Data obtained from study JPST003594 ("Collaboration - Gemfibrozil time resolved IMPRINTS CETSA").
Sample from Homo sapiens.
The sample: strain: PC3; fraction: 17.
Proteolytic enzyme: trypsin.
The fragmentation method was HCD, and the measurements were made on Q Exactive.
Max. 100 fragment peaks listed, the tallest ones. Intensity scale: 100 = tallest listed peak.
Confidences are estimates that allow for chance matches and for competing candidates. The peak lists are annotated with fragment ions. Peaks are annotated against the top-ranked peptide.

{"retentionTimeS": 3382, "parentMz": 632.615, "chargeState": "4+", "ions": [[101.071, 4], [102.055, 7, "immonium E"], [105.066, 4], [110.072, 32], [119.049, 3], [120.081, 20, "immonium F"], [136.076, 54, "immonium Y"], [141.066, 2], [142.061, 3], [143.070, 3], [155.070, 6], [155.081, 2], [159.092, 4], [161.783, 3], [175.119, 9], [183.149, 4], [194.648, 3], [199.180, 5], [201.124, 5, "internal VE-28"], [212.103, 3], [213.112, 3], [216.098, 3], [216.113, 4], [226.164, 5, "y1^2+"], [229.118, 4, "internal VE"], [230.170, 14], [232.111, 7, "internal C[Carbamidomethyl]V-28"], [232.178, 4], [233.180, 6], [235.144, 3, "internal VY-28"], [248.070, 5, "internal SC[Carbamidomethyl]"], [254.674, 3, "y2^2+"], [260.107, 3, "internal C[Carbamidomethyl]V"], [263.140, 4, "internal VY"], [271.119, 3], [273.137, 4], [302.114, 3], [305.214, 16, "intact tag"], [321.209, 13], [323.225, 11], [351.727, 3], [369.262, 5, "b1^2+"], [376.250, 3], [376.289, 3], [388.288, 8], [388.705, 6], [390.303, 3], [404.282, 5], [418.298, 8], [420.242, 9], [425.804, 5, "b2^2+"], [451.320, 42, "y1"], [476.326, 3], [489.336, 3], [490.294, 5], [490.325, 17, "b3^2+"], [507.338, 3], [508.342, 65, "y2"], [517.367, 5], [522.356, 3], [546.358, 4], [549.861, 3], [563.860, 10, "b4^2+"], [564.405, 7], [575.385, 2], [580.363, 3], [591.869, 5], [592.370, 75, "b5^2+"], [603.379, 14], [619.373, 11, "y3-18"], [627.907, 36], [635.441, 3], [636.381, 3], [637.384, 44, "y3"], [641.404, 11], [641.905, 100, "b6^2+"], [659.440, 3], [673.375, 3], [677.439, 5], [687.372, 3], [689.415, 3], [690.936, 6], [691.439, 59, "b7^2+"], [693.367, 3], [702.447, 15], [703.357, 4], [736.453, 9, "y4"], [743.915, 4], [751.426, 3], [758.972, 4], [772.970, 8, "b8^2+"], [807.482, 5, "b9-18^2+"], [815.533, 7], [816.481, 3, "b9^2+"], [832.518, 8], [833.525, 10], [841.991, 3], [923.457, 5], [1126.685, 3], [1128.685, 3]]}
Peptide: [TMTpro]-K[TMTpro]IEFGVVYSC[Carbamidomethyl]VEGK[TMTpro] [99%]
Mods: a TMTpro tag on the N-terminus, a TMTpro tag on K1, carbamidomethylation on C10 and a TMTpro tag on K14; Intensity explained: 59%; Bonds covered: 13 of 13; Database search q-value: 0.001; Neutral mass: 2526.431 Da; Stretches of unproven order: none